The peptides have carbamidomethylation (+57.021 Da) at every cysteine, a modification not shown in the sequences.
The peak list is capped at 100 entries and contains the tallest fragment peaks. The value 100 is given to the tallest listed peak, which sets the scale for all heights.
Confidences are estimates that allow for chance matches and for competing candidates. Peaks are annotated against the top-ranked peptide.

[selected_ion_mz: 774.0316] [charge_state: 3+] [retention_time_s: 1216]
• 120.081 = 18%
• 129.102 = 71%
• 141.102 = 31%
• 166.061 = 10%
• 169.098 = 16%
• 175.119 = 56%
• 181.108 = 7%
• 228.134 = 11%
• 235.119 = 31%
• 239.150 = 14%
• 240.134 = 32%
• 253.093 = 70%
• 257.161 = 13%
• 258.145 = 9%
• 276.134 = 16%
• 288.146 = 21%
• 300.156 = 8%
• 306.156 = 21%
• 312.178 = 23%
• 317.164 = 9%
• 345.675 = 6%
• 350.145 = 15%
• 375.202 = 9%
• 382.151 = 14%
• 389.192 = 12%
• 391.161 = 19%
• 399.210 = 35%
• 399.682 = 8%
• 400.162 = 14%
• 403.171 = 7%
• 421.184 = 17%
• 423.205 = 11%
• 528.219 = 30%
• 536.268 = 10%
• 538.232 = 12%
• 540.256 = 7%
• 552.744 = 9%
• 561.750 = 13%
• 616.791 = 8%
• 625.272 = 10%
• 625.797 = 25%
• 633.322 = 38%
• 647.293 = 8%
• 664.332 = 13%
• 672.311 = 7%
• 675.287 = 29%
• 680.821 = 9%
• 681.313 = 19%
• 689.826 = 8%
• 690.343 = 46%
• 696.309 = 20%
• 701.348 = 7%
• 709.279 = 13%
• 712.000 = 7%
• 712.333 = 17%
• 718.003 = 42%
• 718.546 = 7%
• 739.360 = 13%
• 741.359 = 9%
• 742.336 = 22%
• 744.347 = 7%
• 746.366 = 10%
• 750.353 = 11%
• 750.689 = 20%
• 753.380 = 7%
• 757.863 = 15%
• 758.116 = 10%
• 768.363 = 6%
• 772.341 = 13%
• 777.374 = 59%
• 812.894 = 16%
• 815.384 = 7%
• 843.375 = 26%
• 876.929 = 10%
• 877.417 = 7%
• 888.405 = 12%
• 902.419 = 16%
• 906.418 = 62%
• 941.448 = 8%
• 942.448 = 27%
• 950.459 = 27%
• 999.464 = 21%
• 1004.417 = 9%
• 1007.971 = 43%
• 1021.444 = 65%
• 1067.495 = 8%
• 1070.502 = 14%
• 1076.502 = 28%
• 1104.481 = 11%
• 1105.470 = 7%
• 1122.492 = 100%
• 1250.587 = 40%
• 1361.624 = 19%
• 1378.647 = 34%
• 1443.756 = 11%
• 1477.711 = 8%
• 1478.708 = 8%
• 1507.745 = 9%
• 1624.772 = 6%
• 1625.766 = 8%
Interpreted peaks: [(120.08, "imm F"), (141.10, "a2"), (169.10, "b2"), (175.12, "y1"), (228.13, "VQ internal"), (235.12, "PH internal"), (253.09, "HD internal"), (257.16, "QK internal"), (276.13, "FQ internal"), (288.15, "b3-H2O"), (306.16, "b3"), (312.18, "y2"), (317.16, "y5^2"), (345.68, "y6^2"), (350.15, "PHD internal"), (375.20, "QFV internal"), (389.19, "y7^2"), (391.16, "DFQ internal"), (399.21, "y3"), (400.16, "HDF internal"), (403.17, "b4-H2O"), (421.18, "b4"), (423.21, "FQF internal"), (528.22, "HDFQ internal"), (536.27, "y4"), (538.23, "DFQF internal"), (552.74, "y10-H2O^2"), (561.75, "y10^2"), (616.79, "y11-H2O^2"), (625.27, "PHDFQ internal"), (625.80, "y11^2"), (633.32, "y5"), (680.82, "y12-H2O^2"), (681.31, "y12-NH3^2"), (689.83, "y12^2"), (690.34, "y6"), (696.31, "b6"), (718.00, "y18^3"), (739.36, "y13^2"), (750.35, "y19^3"), (750.69, "y19^3+i"), (768.36, "p-NH3^3"), (772.34, "PHDFQF internal"), (777.37, "y7"), (812.89, "y14^2"), (815.38, "a7"), (843.38, "b7"), (876.93, "y15^2"), (888.41, "y8-H2O"), (906.42, "y8"), (941.45, "y16-H2O^2"), (942.45, "b8"), (950.46, "y16^2"), (999.46, "y17-NH3^2"), (1004.42, "y9-NH3"), (1007.97, "y17^2"), (1021.44, "y9"), (1067.50, "y18-H2O^2"), (1070.50, "b9"), (1076.50, "y18^2"), (1104.48, "y10-H2O"), (1105.47, "y10-NH3"), (1122.49, "y10"), (1250.59, "y11"), (1361.62, "y12-NH3"), (1378.65, "y12"), (1477.71, "y13"), (1478.71, "y13+i"), (1624.77, "y14"), (1625.77, "y14+i")]
Likeliest peptide: APHDFQFVQKTDESGPHSHR
Estimated probability: 0.99
Calculated mass: 2319.0781 Da; Precursor error: -2.2 ppm; Explained intensity: 79%; Cleavages seen: 19 of 19; Source protein: Dipeptidyl peptidase 9 (DPP9, Q86TI2); Protein positions: 52-71; Species: Homo sapiens; Precursor neutral mass: 2319.073 Da

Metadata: The analysed material came from Homo sapiens. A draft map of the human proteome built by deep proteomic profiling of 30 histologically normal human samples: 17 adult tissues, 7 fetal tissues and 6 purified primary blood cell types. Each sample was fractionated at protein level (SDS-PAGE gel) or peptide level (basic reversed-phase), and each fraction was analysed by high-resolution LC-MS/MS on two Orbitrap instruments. Conditions of this sample: clinical group: histologically normal; time: adult; material: natural killer cells; extract: basic reversed-phase peptide fractionation; method: basic reversed-phase fractionation, LTQ Orbitrap Elite; fraction: 28. For digestion, trypsin was used. Which fragmentation method? HCD.